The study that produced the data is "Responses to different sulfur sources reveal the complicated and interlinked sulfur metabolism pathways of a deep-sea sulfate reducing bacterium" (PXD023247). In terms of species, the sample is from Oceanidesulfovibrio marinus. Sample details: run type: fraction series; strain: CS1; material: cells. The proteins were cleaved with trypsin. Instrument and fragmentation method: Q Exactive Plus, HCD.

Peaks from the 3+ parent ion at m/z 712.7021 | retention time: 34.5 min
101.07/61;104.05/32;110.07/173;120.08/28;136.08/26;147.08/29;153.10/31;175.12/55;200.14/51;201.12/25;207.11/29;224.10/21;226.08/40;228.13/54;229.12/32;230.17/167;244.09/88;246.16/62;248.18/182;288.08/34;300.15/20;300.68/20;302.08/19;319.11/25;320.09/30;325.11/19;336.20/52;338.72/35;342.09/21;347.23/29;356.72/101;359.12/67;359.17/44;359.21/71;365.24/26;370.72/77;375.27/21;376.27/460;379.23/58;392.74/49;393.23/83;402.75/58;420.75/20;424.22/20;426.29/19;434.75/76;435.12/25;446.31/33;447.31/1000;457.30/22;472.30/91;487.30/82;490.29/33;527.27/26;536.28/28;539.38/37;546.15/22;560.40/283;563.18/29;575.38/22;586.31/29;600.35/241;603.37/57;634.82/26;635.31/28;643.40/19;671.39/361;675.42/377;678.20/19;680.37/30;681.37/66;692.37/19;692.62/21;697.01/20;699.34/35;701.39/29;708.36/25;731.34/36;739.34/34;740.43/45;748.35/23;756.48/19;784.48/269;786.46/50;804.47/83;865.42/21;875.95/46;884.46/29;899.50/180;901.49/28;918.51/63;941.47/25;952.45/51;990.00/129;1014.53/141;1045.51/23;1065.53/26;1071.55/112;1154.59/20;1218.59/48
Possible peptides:
- [+229.1629]-ELQALDDGM[+15.9949]NEDIAK[+229.1629] [firm]
Mods: a TMT 6/10/11-plex tag on the N-terminus, oxidation on M9 and a TMT 6/10/11-plex tag on K15 | Molecular formula: C84[13C]8H152N20[15N]2O33S | Precursor mass error: +1.1 ppm | Cleavages seen: 14 of 14 | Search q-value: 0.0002 | Protein match: NADH-quinone oxidoreductase (nuoG, A0ABX6NFY8) | Residues: 456-470 | Species: Oceanidesulfovibrio marinus | Order not shown by the fragments: none
Matched peaks: [(376.27, "y1"), (447.31, "y2"), (560.40, "y3"), (675.42, "y4"), (804.47, "y5"), (918.51, "y6"), (359.21, "b1"), (472.30, "b2"), (600.35, "b3"), (671.39, "b4"), (784.48, "b5"), (899.50, "b6"), (1014.53, "b7"), (1071.55, "b8"), (1218.59, "b9"), (786.46, "y5-H2O"), (1154.59, "b9-CH4SO"), (643.40, "a4"), (756.48, "a5"), (201.12, "internal LD-CO"), (226.08, "internal NE-H2O"), (229.12, "internal LD"), (244.09, "internal NE"), (288.08, "internal DDG"), (300.15, "internal ALD"), (319.11, "internal GM[+15.9949]N"), (320.09, "internal DGM[+15.9949]"), (359.12, "internal NED"), (435.12, "internal DDGM[+15.9949]"), (101.07, "imm(Q)"), (104.05, "imm(M)"), (230.17, "tag ion")]